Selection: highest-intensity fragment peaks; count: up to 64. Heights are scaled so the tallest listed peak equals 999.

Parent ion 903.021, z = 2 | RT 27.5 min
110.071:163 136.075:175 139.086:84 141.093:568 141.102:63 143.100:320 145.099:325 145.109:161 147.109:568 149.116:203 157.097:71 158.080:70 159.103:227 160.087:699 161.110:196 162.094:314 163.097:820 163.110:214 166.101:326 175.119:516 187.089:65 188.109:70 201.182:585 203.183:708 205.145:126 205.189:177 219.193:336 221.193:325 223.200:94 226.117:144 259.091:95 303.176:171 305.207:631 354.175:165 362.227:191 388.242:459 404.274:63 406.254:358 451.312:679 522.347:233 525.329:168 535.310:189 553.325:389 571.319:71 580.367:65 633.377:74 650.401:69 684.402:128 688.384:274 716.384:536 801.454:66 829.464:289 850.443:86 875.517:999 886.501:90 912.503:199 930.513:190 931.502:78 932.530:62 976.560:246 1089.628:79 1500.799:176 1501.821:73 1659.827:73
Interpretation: [+304.2054]-TFYLTPQQAK[+304.2054]
Confidence: almost certain, 99%
Close rivals: none
Mods: an iTRAQ 8-plex tag on the N-terminus and an iTRAQ 8-plex tag on K10 | Matched intensity: 36% | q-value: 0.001 | Source protein: ATP-dependent Clp protease proteolytic subunit (clpP, B0JHX9) | Residues: 196-205 | Protein's organism: Microcystis aeruginosa | Measured neutral mass: 1804.027 Da | Order not fixed by the main ion series: P6-Q7
Identified fragments: 875.52 (y5), 451.31 (y1), 305.21 (whole tag), 716.38 (b3), 553.33 (b2), 406.25 (b1), 829.46 (b4), 688.38 (a3), 976.56 (y6), 522.35 (y2), 912.50 (b5-H2O), 930.51 (b5), 535.31 (b2-H2O), 136.08 (immonium Y), 525.33 (a2), 354.18 (internal PQQ), 1089.63 (y7), 633.38 (y3-NH3), 650.40 (y3)

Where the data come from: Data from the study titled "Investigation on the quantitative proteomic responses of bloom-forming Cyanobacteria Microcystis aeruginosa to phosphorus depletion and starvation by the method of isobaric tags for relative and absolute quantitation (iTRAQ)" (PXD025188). Taxonomy: Microcystis aeruginosa. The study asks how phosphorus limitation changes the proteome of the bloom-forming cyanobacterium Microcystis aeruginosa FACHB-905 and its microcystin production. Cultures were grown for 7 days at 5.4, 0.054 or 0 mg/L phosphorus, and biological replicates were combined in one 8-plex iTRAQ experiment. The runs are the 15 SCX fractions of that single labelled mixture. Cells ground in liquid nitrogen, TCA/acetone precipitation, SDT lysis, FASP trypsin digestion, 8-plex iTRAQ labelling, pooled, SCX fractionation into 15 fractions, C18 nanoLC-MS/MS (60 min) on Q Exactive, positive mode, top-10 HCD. Sample details: strain: FACHB-905; material: cells; medium: BG-11 with varied phosphorus; time: 7 days; mixed conditions: phosphorus 5.4 mg/L (2 replicates), 0.054 mg/L (3 replicates), 0 mg/L (3 replicates); fraction: SCX fraction 10. The proteins were cleaved with trypsin. The peptide ions were fragmented by HCD; the mass spectrometer was Q Exactive HF.